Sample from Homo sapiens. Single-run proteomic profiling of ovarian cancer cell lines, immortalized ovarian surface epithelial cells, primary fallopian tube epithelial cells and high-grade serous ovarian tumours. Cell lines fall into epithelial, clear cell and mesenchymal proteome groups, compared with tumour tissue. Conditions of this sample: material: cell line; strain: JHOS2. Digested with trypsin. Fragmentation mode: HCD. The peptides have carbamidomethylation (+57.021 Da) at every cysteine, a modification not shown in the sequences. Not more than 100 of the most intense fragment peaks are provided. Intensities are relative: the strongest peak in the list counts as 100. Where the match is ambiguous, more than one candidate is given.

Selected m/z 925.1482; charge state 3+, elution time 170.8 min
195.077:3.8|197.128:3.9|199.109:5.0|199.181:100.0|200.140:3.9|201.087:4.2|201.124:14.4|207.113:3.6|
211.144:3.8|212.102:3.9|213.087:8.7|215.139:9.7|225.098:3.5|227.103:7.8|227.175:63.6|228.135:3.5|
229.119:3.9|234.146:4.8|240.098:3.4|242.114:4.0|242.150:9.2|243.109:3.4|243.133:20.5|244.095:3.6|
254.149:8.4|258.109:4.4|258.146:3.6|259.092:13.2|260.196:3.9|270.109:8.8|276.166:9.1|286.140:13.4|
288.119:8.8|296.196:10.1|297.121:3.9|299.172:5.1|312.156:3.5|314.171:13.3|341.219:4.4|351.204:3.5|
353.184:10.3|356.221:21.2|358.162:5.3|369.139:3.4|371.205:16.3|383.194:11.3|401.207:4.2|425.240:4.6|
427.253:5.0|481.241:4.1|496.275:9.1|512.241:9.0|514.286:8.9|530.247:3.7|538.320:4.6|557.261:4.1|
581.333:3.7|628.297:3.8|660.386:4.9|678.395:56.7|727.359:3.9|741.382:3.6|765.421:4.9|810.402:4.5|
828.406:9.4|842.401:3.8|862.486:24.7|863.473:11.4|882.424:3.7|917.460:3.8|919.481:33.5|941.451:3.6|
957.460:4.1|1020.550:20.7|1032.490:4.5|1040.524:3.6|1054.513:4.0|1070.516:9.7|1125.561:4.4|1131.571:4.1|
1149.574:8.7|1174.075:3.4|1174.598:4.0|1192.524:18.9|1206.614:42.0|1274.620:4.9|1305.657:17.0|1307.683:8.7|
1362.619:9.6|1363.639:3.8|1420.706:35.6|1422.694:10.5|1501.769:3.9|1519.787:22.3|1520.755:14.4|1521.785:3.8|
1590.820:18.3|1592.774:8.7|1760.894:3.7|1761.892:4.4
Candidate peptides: {"LLEASLEEQGLAVDVGETGPSPPIHSK": "confident"}
Mods: none
Molecular formula: C121H197N31O43
Error: +1.7 ppm
Explained intensity: 68%
Protein: BSD domain-containing protein 1 (BSDC1, Q9NW68)
Protein's organism: Homo sapiens
Precursor neutral mass: 2772.423 Da
Order taken from the database: L6-Q9, T18-G19, P23-I24, S26-K27
Peak annotations: 199.181 [a2]; 201.087 [internal EA]; 201.124 [internal SL]; 211.144 [internal PI]; 215.139 [internal LE-CO]; 225.098 [internal HS]; 227.175 [b2]; 234.146 [y2]; 240.098 [internal EQ-H2O]; 242.114 [internal GPS]; 242.150 [internal GLA]; 243.133 [internal LE]; 258.109 [internal EQ]; 259.092 [internal EE]; 270.109 [internal EAS-H2O]; 286.140 [internal AVD]; 288.119 [internal EAS]; 299.172 [internal QGL]; 314.171 [internal LEA]; 341.219 [internal GLAV]; 356.221 [b3]; 371.205 [y3]; 427.253 [b4]; 496.275 [b5-H2O]; 514.286 [b5]; 581.333 [y5]; 660.386 [y6-H2O]; 678.395 [y6]; 765.421 [y7]; 862.486 [y8]; 919.481 [parent-NH3+++]; 1020.550 [y10]; 1070.516 [b10]; 1131.571 [y11-H2O]; 1149.574 [y11]; 1174.075 [y23++]; 1206.614 [y12]; 1305.657 [y13]; 1420.706 [y14]; 1501.769 [y15-H2O]; 1519.787 [y15]; 1590.820 [y16]; 1760.894 [y18]; 1761.892 [y18 iso1]